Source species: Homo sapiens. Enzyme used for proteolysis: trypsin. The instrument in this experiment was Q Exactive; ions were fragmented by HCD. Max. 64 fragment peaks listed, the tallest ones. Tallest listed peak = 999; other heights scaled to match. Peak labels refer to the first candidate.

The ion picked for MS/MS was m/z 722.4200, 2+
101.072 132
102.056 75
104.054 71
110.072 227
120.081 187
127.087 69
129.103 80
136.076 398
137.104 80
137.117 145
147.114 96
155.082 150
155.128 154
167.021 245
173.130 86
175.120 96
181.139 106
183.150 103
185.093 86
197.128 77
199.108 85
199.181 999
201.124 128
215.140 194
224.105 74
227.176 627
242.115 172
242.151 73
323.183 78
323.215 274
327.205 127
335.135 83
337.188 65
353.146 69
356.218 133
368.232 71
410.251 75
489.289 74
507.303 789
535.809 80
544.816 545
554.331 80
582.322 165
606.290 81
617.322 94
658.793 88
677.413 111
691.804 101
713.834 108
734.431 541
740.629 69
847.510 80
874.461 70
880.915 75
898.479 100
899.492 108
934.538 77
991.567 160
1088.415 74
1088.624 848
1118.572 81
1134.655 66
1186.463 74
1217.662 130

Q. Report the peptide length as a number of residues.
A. The peptide has 15 residues.

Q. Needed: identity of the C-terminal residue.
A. Lysine, written K.

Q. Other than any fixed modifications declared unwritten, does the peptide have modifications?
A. Yes, the following: a heavy SILAC label on K15.

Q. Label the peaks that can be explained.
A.
ion	m/z
y1	155.128
y3	323.215
y4	410.251
y5	507.303
y7	677.413
y8	734.431
y9	847.510
y10	934.538
y11	991.567
y12	1088.624
y12²⁺	544.816
y13	1217.662
b2	227.176
b3	356.218
y1-H2O	137.117
y5-H2O	489.289
y12-H2O²⁺	535.809
a2	199.181
int(PG-CO)	127.087
int(PG)	155.082
int(SL-CO)	173.130
int(PS)	185.093
int(SL)	201.124
int(PGS-H2O)	224.105
int(PGS)	242.115
E immonium	102.056

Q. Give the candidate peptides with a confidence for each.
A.
1. LLEPGSLGGIPSPAK[Label:13C(6)15N(2)] (0.99)

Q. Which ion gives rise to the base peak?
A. The peak at m/z 199.181 belongs to a2, i.e. the first 2 residues (LL), charge 1+, minus CO.

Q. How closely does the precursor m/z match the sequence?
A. Error in ppm: +2.1 (calculated m/z 722.4185).